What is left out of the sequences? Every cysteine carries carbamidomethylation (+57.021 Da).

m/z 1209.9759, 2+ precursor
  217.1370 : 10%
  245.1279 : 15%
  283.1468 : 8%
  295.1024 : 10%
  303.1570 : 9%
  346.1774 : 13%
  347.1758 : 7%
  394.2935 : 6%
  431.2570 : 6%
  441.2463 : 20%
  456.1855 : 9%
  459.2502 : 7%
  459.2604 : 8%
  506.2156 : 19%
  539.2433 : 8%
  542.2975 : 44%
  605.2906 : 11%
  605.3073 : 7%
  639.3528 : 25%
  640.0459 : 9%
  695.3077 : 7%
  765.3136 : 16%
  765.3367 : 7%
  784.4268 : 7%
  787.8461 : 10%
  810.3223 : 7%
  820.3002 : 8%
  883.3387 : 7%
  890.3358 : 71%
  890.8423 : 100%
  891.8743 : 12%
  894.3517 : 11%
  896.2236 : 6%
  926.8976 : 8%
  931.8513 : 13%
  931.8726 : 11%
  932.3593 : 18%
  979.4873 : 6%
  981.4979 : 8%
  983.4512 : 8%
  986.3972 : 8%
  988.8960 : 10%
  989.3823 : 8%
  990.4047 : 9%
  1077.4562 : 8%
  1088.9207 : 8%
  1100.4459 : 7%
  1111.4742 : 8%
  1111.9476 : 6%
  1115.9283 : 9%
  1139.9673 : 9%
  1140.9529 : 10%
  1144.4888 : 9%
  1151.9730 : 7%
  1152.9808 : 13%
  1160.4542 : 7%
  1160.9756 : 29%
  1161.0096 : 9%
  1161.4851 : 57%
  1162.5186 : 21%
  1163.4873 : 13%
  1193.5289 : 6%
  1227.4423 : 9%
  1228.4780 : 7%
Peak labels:
ion	m/z
y4	506.2156
y5	605.2906
y6	765.3136
y7	894.3517
y10	1227.4423
y15 2+	890.3358
b2	245.1279
b3	346.1774
b4	459.2604
b9	1077.4562
y16-H3PO4 2+	931.8513
b4-H2O	441.2463
b5-H3PO4	542.2975
b6-H3PO4	639.3528
b9-H3PO4	979.4873
a2	217.1370
precursor-H3PO4 2+	1160.9756
y15 2+ 13C	890.8423
y16-H3PO4 2+ 13C	932.3593
precursor-H3PO4 2+ 13C	1161.4851
First choice: MITIT[+79.9663]PPDQDDSMECVDSER (0.99)
Chemical formula: C93H152N25O42PS3
Share of listed intensity explained: 57%
Cleavages seen: 10 of 19
Protein match: RAC-alpha serine/threonine-protein kinase (AKT1, P31749)
Location: 446-465
Protein's organism: Homo sapiens

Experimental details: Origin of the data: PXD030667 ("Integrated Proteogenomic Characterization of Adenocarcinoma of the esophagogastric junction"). Species of origin: Homo sapiens. Digestion enzyme: trypsin. The measurements were made on autoflex.